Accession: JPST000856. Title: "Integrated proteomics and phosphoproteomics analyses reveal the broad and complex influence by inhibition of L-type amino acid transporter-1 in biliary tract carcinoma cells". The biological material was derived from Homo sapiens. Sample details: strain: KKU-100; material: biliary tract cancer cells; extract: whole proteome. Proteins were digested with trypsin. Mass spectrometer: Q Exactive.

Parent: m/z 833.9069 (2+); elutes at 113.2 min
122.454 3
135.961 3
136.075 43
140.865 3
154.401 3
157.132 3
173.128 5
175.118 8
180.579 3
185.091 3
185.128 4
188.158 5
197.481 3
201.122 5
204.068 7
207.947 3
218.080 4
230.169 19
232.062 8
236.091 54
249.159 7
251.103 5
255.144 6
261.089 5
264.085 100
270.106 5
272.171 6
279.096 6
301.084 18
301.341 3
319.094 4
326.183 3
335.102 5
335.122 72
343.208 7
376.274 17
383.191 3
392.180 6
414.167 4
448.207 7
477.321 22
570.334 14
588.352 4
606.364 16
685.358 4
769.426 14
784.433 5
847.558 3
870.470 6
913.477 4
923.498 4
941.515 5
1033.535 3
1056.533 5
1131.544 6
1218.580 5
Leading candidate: (tmt)-LPS(ph)M(ox)EVDVQAPR, 0.90
Modified residues: a TMT 6/10/11-plex tag on the N-terminus, phosphorylation on S3 and oxidation on M4 | Formula: C65[13C]4H117N17[15N]O25PS | Calculated monoisotopic mass: 1665.8000 Da | Mass error: -0.5 ppm | Matched intensity: 13% | Protein match: Protein AHNAK2 (AHNAK2, Q8IVF2) | Position in protein: 2116-2127 | Taxon: Homo sapiens | Measured neutral mass: 1665.799 Da | Specificity: one end was not made by the enzyme | Stretches of unproven order: L1-M4, V8-Q9
Assigned peaks: 175.12 -> y1, 230.17 -> cleaved tag, 255.14 -> y2-NH3, 272.17 -> y2, 326.18 -> y3-NH3, 343.21 -> y3, 570.33 -> y5, 685.36 -> y6, 784.43 -> y7, 913.48 -> y8